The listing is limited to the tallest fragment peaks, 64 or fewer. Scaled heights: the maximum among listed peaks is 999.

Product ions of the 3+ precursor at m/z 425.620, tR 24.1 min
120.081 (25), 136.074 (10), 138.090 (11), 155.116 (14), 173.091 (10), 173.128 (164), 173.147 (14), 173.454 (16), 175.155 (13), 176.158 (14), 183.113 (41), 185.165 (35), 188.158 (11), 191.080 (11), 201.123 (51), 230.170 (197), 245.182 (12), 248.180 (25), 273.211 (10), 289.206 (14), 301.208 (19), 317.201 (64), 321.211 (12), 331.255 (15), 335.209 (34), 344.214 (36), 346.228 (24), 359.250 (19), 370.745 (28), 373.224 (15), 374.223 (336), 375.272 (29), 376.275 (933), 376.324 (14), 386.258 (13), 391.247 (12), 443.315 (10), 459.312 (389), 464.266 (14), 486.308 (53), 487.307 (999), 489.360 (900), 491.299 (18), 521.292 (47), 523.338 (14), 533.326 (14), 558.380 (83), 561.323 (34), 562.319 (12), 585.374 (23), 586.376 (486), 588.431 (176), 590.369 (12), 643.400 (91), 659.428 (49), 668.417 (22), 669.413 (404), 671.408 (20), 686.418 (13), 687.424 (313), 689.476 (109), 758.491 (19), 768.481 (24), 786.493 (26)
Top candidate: [TMT6plex]-SGIVTVIK[TMT6plex]
Conf.: 99%
Mods: a TMT 6/10/11-plex tag on the N-terminus and a TMT 6/10/11-plex tag on K8
Elemental formula: C53[13C]8H109N11[15N]2O15
Monoisotopic mass: 1273.8375 Da
Bond coverage: 7 of 7
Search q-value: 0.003
Assigned peaks:
- 173.128: internal VT-CO
- 183.113: internal VT-H2O
- 201.123: internal VT
- 230.170: cleaved tag
- 245.182: y(2)²⁺
- 289.206: a(1)
- 317.201: b(1)
- 346.228: a(2)
- 359.250: y(1)-NH3
- 374.223: b(2)
- 376.275: y(1)
- 386.258: y(5)-NH3²⁺
- 459.312: a(3)
- 487.307: b(3)
- 489.360: y(2)
- 558.380: a(4)
- 586.376: b(4)
- 588.431: y(3)
- 659.428: a(5)
- 669.413: b(5)-H2O
- 687.424: b(5)
- 689.476: y(4)
- 768.481: b(6)-H2O
- 786.493: b(6)

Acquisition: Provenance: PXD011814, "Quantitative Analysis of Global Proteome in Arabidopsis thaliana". The sample under study is from Arabidopsis thaliana. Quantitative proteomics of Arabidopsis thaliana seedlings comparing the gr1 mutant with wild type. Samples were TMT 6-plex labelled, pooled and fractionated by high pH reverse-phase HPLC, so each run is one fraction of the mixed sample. Experimental condition: material: seedling. Peptides were produced with trypsin as the protease. Acquired on Q Exactive with HCD.